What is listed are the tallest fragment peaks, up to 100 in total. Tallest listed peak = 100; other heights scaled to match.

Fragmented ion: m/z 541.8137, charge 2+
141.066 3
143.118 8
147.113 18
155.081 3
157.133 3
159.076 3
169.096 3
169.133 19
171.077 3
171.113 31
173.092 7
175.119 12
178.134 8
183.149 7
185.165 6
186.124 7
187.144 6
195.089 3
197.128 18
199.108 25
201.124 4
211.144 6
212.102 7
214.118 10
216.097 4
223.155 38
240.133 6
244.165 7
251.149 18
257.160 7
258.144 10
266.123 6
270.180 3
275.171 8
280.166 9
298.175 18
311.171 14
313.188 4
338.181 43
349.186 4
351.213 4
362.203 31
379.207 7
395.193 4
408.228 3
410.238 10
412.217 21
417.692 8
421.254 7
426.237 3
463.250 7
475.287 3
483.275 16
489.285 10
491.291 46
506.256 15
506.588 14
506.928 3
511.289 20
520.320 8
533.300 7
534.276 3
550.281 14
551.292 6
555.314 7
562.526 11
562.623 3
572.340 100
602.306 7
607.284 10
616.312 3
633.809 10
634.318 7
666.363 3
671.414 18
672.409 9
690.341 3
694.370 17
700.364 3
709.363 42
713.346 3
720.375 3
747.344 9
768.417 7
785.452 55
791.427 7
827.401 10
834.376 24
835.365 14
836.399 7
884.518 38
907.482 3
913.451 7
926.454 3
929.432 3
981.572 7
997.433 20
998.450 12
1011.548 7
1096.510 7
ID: TPVNVPISQK
Certainty: 99%
Modified residues: none | Calculated mass: 1081.6132 Da | Precursor error: -0.3 ppm | Explained intensity: 50% | Source protein: Programmed cell death 6-interacting protein (PDCD6IP, Q8WUM4) | Position in protein: 341-350 | Taxon: Homo sapiens | Observed mass: 1081.613 Da | Residues whose order the peaks leave open: none
Ions assigned:
147.113 y1
169.133 internal PV-CO
171.113 a2
183.149 internal PI-CO
186.124 internal VN-CO
197.128 internal PV
199.108 b2
201.124 internal IS
211.144 internal PI
214.118 internal VN
216.097 internal SQ
257.160 y2-H2O
258.144 y2-NH3
270.180 a3
275.171 y2
280.166 b3-H2O
298.175 b3
311.171 internal PVN
313.188 internal VNV
362.203 y3
395.193 b4-NH3
410.238 internal PVNV
412.217 b4
426.237 internal PISQ
475.287 y4
491.291 y9^2
511.289 b5
533.300 precursor-NH3^2
555.314 y5-NH3
572.340 y5
671.414 y6
785.452 y7
791.427 b8-NH3
884.518 y8
981.572 y9

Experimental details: Sample: Homo sapiens. Recorded for this sample: strain: NB4; material: cells; medium: RPMI-1640; method: label-free nanoLC-MS/MS, Q Exactive, Top10 HCD. Peptide fragmentation: HCD.